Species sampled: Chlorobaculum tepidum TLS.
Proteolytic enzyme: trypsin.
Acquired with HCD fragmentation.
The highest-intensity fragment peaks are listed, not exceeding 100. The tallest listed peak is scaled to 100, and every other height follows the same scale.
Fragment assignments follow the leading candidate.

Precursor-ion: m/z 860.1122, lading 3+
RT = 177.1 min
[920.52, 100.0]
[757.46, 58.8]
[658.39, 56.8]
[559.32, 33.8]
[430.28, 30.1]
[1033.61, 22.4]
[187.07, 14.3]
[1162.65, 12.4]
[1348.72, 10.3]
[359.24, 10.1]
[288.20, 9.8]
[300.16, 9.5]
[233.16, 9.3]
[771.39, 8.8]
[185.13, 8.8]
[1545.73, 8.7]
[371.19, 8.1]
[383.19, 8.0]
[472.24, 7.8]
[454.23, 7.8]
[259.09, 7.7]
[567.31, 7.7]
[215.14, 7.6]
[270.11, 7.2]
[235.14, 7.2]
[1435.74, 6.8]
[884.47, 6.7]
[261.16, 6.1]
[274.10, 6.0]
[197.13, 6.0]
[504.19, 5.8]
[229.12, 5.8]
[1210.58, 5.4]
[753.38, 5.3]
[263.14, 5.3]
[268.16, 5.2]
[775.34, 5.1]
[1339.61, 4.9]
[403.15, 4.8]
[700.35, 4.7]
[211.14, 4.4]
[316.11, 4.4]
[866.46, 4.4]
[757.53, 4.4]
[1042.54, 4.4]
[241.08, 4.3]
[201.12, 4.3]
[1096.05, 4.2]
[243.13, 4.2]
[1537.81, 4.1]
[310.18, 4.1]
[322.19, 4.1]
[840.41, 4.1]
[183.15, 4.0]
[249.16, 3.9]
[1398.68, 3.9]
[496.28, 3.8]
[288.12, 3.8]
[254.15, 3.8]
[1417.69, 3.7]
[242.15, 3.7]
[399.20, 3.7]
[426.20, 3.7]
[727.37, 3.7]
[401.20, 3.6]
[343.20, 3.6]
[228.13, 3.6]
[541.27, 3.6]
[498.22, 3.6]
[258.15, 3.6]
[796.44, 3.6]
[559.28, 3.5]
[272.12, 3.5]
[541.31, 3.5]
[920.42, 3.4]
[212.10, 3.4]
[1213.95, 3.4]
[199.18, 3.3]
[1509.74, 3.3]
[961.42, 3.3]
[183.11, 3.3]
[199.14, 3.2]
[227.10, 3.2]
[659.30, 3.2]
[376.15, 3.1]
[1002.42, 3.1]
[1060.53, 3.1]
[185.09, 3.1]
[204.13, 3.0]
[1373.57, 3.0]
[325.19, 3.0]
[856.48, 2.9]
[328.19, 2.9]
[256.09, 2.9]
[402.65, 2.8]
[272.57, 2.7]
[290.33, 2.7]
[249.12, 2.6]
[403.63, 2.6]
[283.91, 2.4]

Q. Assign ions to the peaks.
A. 288.20 = y2 +IR, 359.24 = y3 +A, 430.28 = y4 +A, 559.32 = y5 +E, 658.39 = y6 +V, 757.46 = y7 +V, 920.52 = y8 +Y, 1033.61 = y9 +I, 1162.65 = y10 +E, 1348.72 = y12 +GE, 1435.74 = y13 +S, 185.13 = b2 +AI, 242.15 = b3 +G, 371.19 = b4 +E, 472.24 = b5 +T, 771.39 = b8 +IGE, 884.47 = b9 +L, 1042.54 = b11 +SA, 1545.73 = b16, 541.31 = y5-H2O, 454.23 = b5-H2O, 567.31 = b6-H2O, 753.38 = b8-H2O, 866.46 = b9-H2O, 1398.68 = b15-H2O, 343.20 = a4, 856.48 = a9, 183.11 = int. LS-H2O, 187.07 = int. GE, 197.13 = int. TI-H2O, 199.14 = int. VV, 201.12 = int. LS, 215.14 = int. TI, 229.12 = int. VE, 235.14 = int. YV-CO, 241.08 = int. EE-H2O, 243.13 = int. EL, 256.09 = int. SGE-H2O, 259.09 = int. EE, 263.14 = int. YV, 270.11 = int. GET-H2O, 272.12 = int. EAA, 274.10 = int. SGE, 288.12 = int. GET, 300.16 = int. IGE, 310.18 = int. VVE-H2O, 316.11 = int. GEE, 328.19 = int. VVE, 401.20 = int. IGET, 403.15 = int. SGEE

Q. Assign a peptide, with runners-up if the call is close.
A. AIGETIGELSATSGEEIYVVEAAIR (99%)

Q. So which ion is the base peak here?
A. At m/z 920.52 the ion is y8, which denotes the last 8 residues (YVVEAAIR), charge 1+.

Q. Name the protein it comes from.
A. Ribosome maturation factor RimP (rimP, Q8KFT3), residues 9 to 33.